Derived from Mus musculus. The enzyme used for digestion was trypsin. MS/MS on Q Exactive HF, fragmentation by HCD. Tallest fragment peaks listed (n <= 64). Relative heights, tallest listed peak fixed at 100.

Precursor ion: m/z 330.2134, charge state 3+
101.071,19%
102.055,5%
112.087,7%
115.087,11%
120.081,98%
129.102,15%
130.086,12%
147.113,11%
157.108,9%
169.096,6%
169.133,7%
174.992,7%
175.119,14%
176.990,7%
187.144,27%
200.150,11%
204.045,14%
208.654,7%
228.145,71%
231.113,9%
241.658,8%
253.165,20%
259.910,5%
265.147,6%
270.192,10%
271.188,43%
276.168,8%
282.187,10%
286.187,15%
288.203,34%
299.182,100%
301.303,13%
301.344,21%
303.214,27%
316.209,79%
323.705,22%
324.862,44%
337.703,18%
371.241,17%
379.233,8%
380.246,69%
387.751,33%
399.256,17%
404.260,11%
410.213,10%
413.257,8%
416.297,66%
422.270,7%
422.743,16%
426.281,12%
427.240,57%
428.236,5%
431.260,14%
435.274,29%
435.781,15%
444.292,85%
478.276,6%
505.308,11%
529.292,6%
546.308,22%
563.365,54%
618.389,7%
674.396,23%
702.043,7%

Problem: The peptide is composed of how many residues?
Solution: Number of residues: 8.

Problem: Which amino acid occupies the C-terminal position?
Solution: It is lysine (K).

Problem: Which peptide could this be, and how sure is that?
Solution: TLRITTRK [very high, 99%]

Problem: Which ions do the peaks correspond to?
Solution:
ion	m/z
y7^2+	444.292
y6^2+	387.751
y2	303.214
a2	187.144
b3	371.241
y7-17^2+	435.781
y2-17	286.187
y1-18	129.102
y1-17	130.086
y1	147.113
y3	404.260
y4	505.308
y6-17^2+	379.233
y5	618.389
imm(R-17)	112.087